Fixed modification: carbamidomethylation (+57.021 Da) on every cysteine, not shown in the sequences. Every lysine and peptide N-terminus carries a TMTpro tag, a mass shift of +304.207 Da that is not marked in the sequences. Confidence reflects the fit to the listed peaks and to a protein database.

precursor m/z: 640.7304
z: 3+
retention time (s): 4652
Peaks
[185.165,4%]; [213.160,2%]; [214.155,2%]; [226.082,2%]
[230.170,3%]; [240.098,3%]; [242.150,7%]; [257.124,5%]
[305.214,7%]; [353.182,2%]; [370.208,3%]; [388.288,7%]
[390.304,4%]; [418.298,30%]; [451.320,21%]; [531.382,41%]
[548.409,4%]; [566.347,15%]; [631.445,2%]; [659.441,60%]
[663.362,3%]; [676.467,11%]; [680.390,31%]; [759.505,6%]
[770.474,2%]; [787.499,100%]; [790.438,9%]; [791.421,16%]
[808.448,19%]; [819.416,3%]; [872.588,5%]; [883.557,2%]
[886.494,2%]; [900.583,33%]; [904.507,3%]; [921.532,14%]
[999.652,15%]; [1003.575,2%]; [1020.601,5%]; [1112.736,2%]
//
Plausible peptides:
1. IIQQIVIQNDK: confident, 99%
Mods: only the fixed ones
Formula: C74[13C]14H152N18[15N]4O24
Theoretical neutral mass: 1919.1701 Da
Explained intensity: 93%
Taxon: Rattus norvegicus
Measured neutral mass: 1919.169 Da
Order not fixed by the main ion series: none
Annotation:
* 451.320 = y1
* 566.347 = y2
* 680.390 = y3
* 808.448 = y4
* 921.532 = y5
* 1020.601 = y6
* 418.298 = b1
* 531.382 = b2
* 659.441 = b3
* 787.499 = b4
* 900.583 = b5
* 999.652 = b6
* 1112.736 = b7
* 663.362 = y3-17
* 790.438 = y4-18
* 791.421 = y4-17
* 904.507 = y5-17
* 1003.575 = y6-17
* 770.474 = b4-17
* 883.557 = b5-17
* 390.304 = a1
* 631.445 = a3
* 759.505 = a4
* 872.588 = a5
* 185.165 = internal-IV-28
* 213.160 = internal-IV
* 214.155 = internal-IQ-28
* 242.150 = internal-IQ
* 257.124 = internal-QQ
* 370.208 = internal-IQQ
* 305.214 = intact tag

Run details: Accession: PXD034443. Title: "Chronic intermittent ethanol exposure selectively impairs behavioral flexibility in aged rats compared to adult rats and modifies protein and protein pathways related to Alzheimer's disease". The sample originates from Rattus norvegicus. Experimental condition: material: hippocampus; time: young adult (8 weeks old at start); tmt mix: ethanol gavage and water gavage rats; fraction: 15. Digestion was done with trypsin. The instrument was Q Exactive HF.